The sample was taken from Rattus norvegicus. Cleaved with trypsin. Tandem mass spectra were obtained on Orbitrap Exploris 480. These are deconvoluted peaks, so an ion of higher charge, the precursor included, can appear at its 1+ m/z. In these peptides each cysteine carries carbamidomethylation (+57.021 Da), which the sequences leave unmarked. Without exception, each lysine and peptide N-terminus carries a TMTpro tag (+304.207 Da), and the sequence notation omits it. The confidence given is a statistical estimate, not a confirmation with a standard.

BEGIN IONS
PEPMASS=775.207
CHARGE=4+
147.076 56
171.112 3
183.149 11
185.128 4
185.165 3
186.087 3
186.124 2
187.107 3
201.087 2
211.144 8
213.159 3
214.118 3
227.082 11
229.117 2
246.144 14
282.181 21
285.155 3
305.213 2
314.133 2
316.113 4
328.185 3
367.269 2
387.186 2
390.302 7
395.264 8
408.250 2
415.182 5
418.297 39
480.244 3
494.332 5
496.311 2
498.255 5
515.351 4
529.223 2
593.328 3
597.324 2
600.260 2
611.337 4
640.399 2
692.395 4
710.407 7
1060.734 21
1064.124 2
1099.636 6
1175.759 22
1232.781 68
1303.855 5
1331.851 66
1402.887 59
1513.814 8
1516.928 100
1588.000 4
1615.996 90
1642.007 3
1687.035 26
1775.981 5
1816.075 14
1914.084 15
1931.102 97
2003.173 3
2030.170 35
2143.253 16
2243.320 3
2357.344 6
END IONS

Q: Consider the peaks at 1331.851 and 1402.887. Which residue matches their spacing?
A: The distance between the peaks is 71.036, which fits the residue mass of alanine (A), 71.037.

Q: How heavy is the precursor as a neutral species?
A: The expression (m/z − 1.00728) × 4 evaluates to 3096.799 Da.

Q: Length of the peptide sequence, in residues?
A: 24 residues long.

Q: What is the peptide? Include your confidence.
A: IPLKDGVANVAEDVLVDTPIALVQ - 99%

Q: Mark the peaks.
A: 147.08 [y1], 171.11 [internal-VA], 183.15 [internal-PL-CO], 185.13 [internal-IA], 185.17 [internal-VL-CO], 186.09 [internal-AN], 186.12 [internal-NV-CO], 201.09 [internal-AE], 211.14 [internal-PL], 213.16 [internal-VL], 214.12 [internal-NV], 229.12 [y2-NH3], 246.14 [y2], 282.18 [internal-PIA], 285.16 [internal-VAN], 305.21 [whole tag], 314.13 [internal-DTP], 316.11 [internal-AED], 328.19 [internal-DVL], 390.30 [a1], 395.26 [internal-PIAL], 415.18 [internal-VAED], 418.30 [b1], 494.33 [internal-PIALV], 515.35 [b2], 640.40 [y6], 1060.73 [b4], 1175.76 [b5], 1232.78 [b6], 1303.86 [a7], 1331.85 [b7], 1402.89 [b8], 1516.93 [b9], 1588.00 [a10], 1616.00 [b10], 1687.04 [b11], 1816.08 [b12], 1914.08 [b13-NH3], 1931.10 [b13], 2030.17 [b14], 2143.25 [b15], 2357.34 [b17]

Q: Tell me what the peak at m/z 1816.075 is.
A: You are looking at b12 at m/z 1816.075, which corresponds to the first 12 residues (IPLKDGVANVAE), charge 1+.

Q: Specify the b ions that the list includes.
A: b1, b2, b4, b5, b6, b7, b8, b9, b10, b11, b12, b13, b14, b15 and b17.

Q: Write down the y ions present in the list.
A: y1, y2 and y6.

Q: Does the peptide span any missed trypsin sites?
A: Yes; the enzyme missed 1, after K4.